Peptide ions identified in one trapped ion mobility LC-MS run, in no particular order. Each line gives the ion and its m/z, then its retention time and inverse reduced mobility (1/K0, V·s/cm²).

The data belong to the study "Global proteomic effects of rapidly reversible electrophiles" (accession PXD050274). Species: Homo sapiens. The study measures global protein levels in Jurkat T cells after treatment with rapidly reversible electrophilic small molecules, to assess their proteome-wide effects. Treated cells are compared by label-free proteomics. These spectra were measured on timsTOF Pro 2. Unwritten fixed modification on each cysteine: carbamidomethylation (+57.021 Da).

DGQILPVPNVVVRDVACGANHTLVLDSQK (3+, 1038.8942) RT 42.0 min; 1/K0 = 1.105
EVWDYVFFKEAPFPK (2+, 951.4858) RT 44.8 min; 1/K0 = 1.181
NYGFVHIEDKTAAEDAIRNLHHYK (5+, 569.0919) RT 30.2 min; 1/K0 = 0.842
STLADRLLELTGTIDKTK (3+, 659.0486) RT 42.0 min; 1/K0 = 0.942
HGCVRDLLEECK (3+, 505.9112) RT 22.9 min; 1/K0 = 0.826
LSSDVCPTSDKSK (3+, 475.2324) RT 15.6 min; 1/K0 = 0.764
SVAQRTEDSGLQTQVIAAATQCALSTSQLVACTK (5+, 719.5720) RT 44.6 min; 1/K0 = 0.963
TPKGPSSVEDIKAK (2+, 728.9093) RT 17.7 min; 1/K0 = 0.984
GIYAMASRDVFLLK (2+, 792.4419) RT 37.9 min; 1/K0 = 1.113
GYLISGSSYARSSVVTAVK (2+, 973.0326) RT 30.0 min; 1/K0 = 1.248
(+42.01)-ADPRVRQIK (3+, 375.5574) RT 18.2 min; 1/K0 = 0.712
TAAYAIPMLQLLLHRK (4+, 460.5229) RT 43.9 min; 1/K0 = 0.748
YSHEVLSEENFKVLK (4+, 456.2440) RT 28.3 min; 1/K0 = 0.788
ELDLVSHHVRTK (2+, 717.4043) RT 19.5 min; 1/K0 = 1.024
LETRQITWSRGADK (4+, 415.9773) RT 21.4 min; 1/K0 = 0.761
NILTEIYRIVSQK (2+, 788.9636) RT 49.7 min; 1/K0 = 1.065
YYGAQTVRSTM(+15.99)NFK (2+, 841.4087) RT 22.3 min; 1/K0 = 1.117
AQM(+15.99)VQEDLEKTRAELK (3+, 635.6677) RT 24.6 min; 1/K0 = 0.892
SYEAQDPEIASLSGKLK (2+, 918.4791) RT 30.2 min; 1/K0 = 1.110
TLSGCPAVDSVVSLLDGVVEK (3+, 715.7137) RT 54.2 min; 1/K0 = 0.976
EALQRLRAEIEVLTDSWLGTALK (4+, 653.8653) RT 54.2 min; 1/K0 = 0.878
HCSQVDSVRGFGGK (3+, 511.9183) RT 18.4 min; 1/K0 = 0.840
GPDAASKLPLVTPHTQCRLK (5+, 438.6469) RT 24.8 min; 1/K0 = 0.792
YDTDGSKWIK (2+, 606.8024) RT 23.4 min; 1/K0 = 0.917
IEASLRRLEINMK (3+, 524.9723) RT 28.5 min; 1/K0 = 0.805
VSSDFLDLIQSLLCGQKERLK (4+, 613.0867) RT 52.4 min; 1/K0 = 0.875
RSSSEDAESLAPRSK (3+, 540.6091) RT 16.1 min; 1/K0 = 0.839
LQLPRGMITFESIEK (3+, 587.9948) RT 38.6 min; 1/K0 = 0.829
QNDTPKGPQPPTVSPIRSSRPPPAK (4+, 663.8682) RT 21.0 min; 1/K0 = 0.981
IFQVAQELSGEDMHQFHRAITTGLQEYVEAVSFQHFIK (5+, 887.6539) RT 48.6 min; 1/K0 = 1.078
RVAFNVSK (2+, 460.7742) RT 19.1 min; 1/K0 = 0.814
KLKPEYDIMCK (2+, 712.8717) RT 22.6 min; 1/K0 = 0.990
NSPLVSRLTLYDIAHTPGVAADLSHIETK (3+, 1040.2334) RT 40.1 min; 1/K0 = 1.116
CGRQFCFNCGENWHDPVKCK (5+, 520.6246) RT 26.0 min; 1/K0 = 0.824
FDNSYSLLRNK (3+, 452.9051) RT 26.4 min; 1/K0 = 0.773
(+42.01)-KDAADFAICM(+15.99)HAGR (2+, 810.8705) RT 21.3 min; 1/K0 = 1.104
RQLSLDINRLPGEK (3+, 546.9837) RT 28.1 min; 1/K0 = 0.847
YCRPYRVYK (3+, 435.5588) RT 16.6 min; 1/K0 = 0.720
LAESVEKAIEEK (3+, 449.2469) RT 25.5 min; 1/K0 = 0.790
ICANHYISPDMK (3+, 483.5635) RT 23.6 min; 1/K0 = 0.823
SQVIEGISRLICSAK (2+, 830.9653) RT 37.6 min; 1/K0 = 1.152
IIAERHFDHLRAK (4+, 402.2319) RT 17.8 min; 1/K0 = 0.720
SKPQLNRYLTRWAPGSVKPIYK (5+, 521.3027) RT 29.3 min; 1/K0 = 0.854
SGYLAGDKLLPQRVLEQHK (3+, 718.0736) RT 29.1 min; 1/K0 = 0.993
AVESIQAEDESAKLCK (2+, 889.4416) RT 22.6 min; 1/K0 = 1.134
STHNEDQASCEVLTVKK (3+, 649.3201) RT 19.1 min; 1/K0 = 0.898
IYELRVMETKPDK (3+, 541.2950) RT 25.8 min; 1/K0 = 0.827
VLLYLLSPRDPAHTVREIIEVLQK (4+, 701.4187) RT 49.4 min; 1/K0 = 0.916
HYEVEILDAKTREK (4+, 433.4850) RT 22.6 min; 1/K0 = 0.730
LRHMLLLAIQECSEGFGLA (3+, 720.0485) RT 43.2 min; 1/K0 = 0.924
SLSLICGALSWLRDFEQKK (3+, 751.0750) RT 52.3 min; 1/K0 = 0.971